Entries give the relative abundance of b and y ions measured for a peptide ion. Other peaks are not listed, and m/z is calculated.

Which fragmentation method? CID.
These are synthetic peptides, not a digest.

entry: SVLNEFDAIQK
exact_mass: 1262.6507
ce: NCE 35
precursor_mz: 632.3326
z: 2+
peakList:
  187.108: 5  # b2
  275.171: 10  # y2
  300.192: 10  # b3
  388.255: 13  # y3
  414.235: 6  # b4
  459.293: 22  # y4
  482.740: 4  # y8²⁺
  539.282: 100  # y9²⁺
  543.277: 26  # b5
  574.320: 27  # y5
  588.817: 2  # y10²⁺
  690.346: 6  # b6
  721.388: 67  # y6
  805.373: 8  # b7
  850.430: 30  # y7
  876.410: 6  # b8
  964.473: 58  # y8
  989.494: 14  # b9
  1077.557: 48  # y9
  1117.552: 17  # b10

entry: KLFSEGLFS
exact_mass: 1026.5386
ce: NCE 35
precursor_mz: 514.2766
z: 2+
peakList:
  242.186: 5  # b2
  253.118: 49  # y2
  366.202: 2  # y3
  388.221: 1  # b7²⁺
  389.255: 23  # b3
  423.224: 12  # y4
  461.755: 82  # b8²⁺
  476.287: 6  # b4
  552.266: 5  # y5
  605.329: 16  # b5
  639.298: 19  # y6
  662.351: 4  # b6
  775.435: 100  # b7
  786.367: 9  # y7
  922.503: 74  # b8

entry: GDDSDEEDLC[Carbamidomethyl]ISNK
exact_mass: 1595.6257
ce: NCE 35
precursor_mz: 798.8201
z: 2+
peakList:
  261.156: 6  # y2
  288.083: 5  # b3
  348.188: 60  # y3
  375.115: 6  # b4
  425.210: 2  # y7²⁺
  461.272: 34  # y4
  489.732: 1  # y8²⁺
  490.142: 11  # b5
  554.253: 3  # y9²⁺
  611.766: 5  # y10²⁺
  619.184: 16  # b6
  621.302: 100  # y5
  655.282: 6  # y11²⁺
  712.796: 16  # y12²⁺
  734.387: 51  # y6
  748.227: 29  # b7
  770.309: 21  # y13²⁺
  849.413: 57  # y7
  863.254: 21  # b8
  976.338: 48  # b9
  978.456: 55  # y8
  1107.499: 40  # y9
  1136.368: 30  # b10
  1222.526: 22  # y10
  1249.453: 71  # b11
  1309.558: 9  # y11
  1336.484: 13  # b12
  1450.527: 8  # b13

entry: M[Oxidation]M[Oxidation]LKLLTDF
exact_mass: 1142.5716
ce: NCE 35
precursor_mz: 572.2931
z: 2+
peakList:
  166.086: 5  # y1
  281.113: 21  # y2
  295.078: 10  # b2
  382.161: 12  # y3
  408.162: 8  # b3
  425.258: 1  # y7²⁺
  432.240: 3  # b7²⁺
  489.754: 100  # b8²⁺
  495.245: 5  # y4
  498.775: 6  # y8²⁺
  536.257: 5  # b4
  608.329: 4  # y5
  649.341: 8  # b5
  736.424: 15  # y6
  762.425: 34  # b6
  849.508: 16  # y7
  863.473: 28  # b7
  978.500: 14  # b8
  996.543: 2  # y8

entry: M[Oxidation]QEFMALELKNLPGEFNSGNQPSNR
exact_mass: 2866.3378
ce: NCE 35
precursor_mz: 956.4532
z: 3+
peakList:
  358.178: 1  # y6²⁺
  376.194: 1  # y3
  405.144: 7  # b3
  473.247: 36  # y4
  487.226: 2  # y9²⁺
  552.212: 6  # b4
  560.760: 3  # y10²⁺
  601.305: 9  # y5
  619.301: 4  # b10²⁺
  625.281: 2  # y11²⁺
  653.792: 1  # y12²⁺
  676.323: 6  # b11²⁺
  683.253: 5  # b5
  702.319: 100  # y13²⁺
  715.348: 4  # y6
  732.865: 14  # b12²⁺
  754.290: 7  # b6
  758.861: 7  # y14²⁺
  772.370: 13  # y7
  781.391: 4  # b13²⁺
  809.902: 8  # b14²⁺
  815.882: 3  # y15²⁺
  859.402: 15  # y8
  867.374: 14  # b7
  874.423: 13  # b15²⁺
  879.930: 8  # y16²⁺
  936.472: 37  # y17²⁺
  947.958: 26  # b16²⁺
  973.445: 20  # y9
  996.417: 8  # b8
  1000.993: 7  # y18²⁺
  1048.495: 7  # b18²⁺
  1057.535: 15  # y19²⁺
  1077.006: 3  # b19²⁺
  1093.053: 11  # y20²⁺
  1109.501: 8  # b9
  1120.513: 14  # y10
  1134.027: 3  # b20²⁺
  1158.574: 13  # y21²⁺
  1232.108: 16  # y22²⁺
  1237.596: 5  # b10
  1246.583: 1  # b22²⁺
  1249.556: 4  # y11
  1290.099: 7  # b23²⁺
  1296.629: 13  # y23²⁺
  1306.577: 6  # y12
  1347.120: 1  # b24²⁺
  1351.638: 2  # b11
  1403.630: 27  # y13
  1464.723: 21  # b12
  1630.757: 1  # y15

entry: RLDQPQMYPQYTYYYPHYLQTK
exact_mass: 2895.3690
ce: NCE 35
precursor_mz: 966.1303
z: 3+
peakList:
  369.698: 1  # b6²⁺
  376.219: 2  # y3
  385.219: 9  # b3
  395.216: 4  # y6²⁺
  435.219: 3  # b7²⁺
  443.743: 10  # y7²⁺
  489.303: 7  # y4
  513.278: 8  # b4
  516.750: 6  # b8²⁺
  525.274: 4  # y8²⁺
  565.277: 4  # b9²⁺
  606.806: 9  # y9²⁺
  610.331: 3  # b5
  629.306: 7  # b10²⁺
  652.366: 11  # y5
  688.338: 9  # y10²⁺
  710.838: 7  # b11²⁺
  738.389: 19  # b6
  761.361: 24  # b12²⁺
  789.425: 11  # y6
  820.393: 22  # y12²⁺
  842.893: 13  # b13²⁺
  869.430: 29  # b7
  884.422: 4  # y13²⁺
  886.478: 100  # y7
  924.425: 34  # b14²⁺
  932.949: 51  # y14²⁺
  1005.956: 11  # b15²⁺
  1014.481: 12  # y15²⁺
  1032.493: 80  # b8
  1049.542: 45  # y8
  1054.483: 5  # b16²⁺
  1080.001: 2  # y16²⁺
  1123.012: 5  # b17²⁺
  1129.546: 3  # b9
  1144.030: 3  # y17²⁺
  1192.556: 10  # y18²⁺
  1204.544: 16  # b18²⁺
  1212.605: 47  # y9
  1256.586: 6  # y19²⁺
  1257.604: 21  # b10
  1261.086: 9  # b19²⁺
  1314.099: 3  # y20²⁺
  1325.115: 16  # b20²⁺
  1375.668: 28  # y10
  1420.668: 8  # b11
  1476.716: 16  # y11
  1521.715: 8  # b12
  1639.779: 6  # y12
  1684.779: 3  # b13
  1767.838: 1  # y13
  1847.842: 2  # b14
  1864.891: 6  # y14

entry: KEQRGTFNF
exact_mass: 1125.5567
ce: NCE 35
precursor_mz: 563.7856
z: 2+
peakList:
  166.086: 2  # y1
  258.145: 8  # b2
  280.129: 18  # y2
  350.690: 4  # b6²⁺
  386.203: 4  # b3
  424.225: 29  # b7²⁺
  427.198: 6  # y3
  481.246: 88  # b8²⁺
  499.738: 2  # y8²⁺
  528.245: 4  # y4
  542.305: 26  # b4
  585.267: 2  # y5
  599.326: 5  # b5
  700.374: 15  # b6
  741.368: 12  # y6
  847.442: 44  # b7
  869.426: 83  # y7
  961.485: 8  # b8
  998.469: 100  # y8

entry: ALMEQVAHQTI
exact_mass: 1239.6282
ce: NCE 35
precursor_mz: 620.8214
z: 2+
peakList:
  233.150: 3  # y2
  316.169: 2  # b3
  361.208: 2  # y3
  445.212: 3  # b4
  463.241: 4  # y8²⁺
  498.267: 17  # y4
  504.750: 4  # b9²⁺
  528.761: 12  # y9²⁺
  555.274: 100  # b10²⁺
  569.304: 12  # y5
  573.270: 5  # b5
  668.373: 6  # y6
  672.339: 10  # b6
  743.376: 15  # b7
  796.431: 5  # y7
  880.435: 6  # b8
  925.474: 7  # y8
  1008.493: 6  # b9
  1056.514: 5  # y9
  1109.541: 7  # b10

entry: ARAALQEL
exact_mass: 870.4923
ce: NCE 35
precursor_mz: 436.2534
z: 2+
peakList:
  132.102: 9  # y1
  228.146: 6  # b2
  242.156: 1  # b5²⁺
  261.145: 29  # y2
  306.185: 9  # b6²⁺
  370.220: 6  # b4
  370.706: 100  # b7²⁺
  389.203: 19  # y3
  400.735: 1  # y7²⁺
  483.304: 29  # b5
  502.287: 6  # y4
  611.362: 79  # b6
  644.361: 8  # y6
  740.405: 59  # b7